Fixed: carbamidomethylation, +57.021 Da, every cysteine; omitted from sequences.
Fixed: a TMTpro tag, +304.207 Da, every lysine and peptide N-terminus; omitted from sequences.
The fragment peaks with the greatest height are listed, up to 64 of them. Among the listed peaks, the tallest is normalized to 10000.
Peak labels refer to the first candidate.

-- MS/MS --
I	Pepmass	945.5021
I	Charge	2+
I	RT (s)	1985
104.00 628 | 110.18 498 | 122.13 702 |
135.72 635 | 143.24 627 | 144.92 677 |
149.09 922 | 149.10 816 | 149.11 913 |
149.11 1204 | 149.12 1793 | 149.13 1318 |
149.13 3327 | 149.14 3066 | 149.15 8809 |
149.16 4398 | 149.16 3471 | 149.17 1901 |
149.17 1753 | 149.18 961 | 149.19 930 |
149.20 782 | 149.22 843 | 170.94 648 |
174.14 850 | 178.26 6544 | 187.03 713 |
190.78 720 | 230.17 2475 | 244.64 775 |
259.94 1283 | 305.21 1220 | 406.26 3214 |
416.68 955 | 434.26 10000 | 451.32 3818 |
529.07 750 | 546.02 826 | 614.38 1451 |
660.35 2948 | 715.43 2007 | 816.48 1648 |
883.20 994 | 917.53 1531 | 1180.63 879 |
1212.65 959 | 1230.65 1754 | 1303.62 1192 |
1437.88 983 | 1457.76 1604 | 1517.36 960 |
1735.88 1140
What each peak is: 434.26 (b1) | 451.32 (y1) | 406.26 (a1) | 660.35 (b3) | 715.43 (y3) | 1230.65 (y8) | 816.48 (y4) | 917.53 (y5) | 614.38 (y2) | 305.21 (cleaved tag) | 1212.65 (y8-H2O)
Assignment: EPEPTDTTTYK
Estimated probability: 0.99
PTMs: only the fixed ones
Formula: C71[13C]14H134N14[15N]4O29
Monoisotopic mass: 1888.9915 Da
Error: -1.0 ppm
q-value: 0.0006

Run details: The material is from Mus musculus. Experimental condition: material: heart. The digestion used trypsin. The peptide ions were fragmented by HCD; the mass spectrometer was Orbitrap Fusion Lumos.